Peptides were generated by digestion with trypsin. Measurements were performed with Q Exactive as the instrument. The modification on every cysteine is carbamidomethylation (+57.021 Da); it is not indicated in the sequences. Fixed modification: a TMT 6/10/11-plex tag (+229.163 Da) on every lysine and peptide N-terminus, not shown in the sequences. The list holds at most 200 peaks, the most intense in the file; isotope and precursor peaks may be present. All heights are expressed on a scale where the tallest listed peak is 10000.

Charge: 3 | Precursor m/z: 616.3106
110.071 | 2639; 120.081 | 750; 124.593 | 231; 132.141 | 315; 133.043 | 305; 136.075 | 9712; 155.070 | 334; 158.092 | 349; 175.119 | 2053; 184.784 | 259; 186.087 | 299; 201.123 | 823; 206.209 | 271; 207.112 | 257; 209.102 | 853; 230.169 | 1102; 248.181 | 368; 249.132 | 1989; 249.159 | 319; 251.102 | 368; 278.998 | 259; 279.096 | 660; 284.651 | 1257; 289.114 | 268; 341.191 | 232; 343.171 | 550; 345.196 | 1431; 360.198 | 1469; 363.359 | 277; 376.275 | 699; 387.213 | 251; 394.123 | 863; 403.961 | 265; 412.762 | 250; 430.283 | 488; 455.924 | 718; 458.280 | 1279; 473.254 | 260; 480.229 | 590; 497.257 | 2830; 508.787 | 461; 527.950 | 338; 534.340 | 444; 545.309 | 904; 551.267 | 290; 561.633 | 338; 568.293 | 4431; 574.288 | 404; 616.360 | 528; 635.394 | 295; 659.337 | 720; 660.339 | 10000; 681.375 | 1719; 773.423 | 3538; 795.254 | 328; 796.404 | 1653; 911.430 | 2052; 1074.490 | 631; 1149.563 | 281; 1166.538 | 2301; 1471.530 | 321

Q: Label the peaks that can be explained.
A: 175.119 = y1; 360.198 = y3; 497.257 = y4; 249.132 = y4++; 568.293 = y5; 284.651 = y5++; 681.375 = y6; 341.191 = y6++; 796.404 = y7; 911.430 = y8; 1074.490 = y9; 345.196 = b1; 458.280 = b2; 545.309 = b3; 660.339 = b4; 773.423 = b5; 1166.538 = b8; 158.092 = y1-NH3; 343.171 = y3-NH3; 480.229 = y4-NH3; 551.267 = y5-NH3; 430.283 = a2; 186.087 = int. NA; 201.123 = int. IS; 209.102 = int. AH; 251.102 = int. YD-CO; 279.096 = int. YD; 394.123 = int. YDD; 110.071 = immonium H; 136.075 = immonium Y; 230.169 = cleaved tag

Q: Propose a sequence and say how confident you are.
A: {"DISN[+0.9840]LYDDIAHNAR": "99%"}

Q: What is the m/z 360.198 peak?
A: m/z 360.198, ion y3, the last 3 residues (NAR), charge 1+.

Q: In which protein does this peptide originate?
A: Talin (NEMVEDRAFT_v1g159935, A7RL15), residues 1907 to 1920.

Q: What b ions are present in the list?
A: b1, b2, b3, b4, b5 and b8.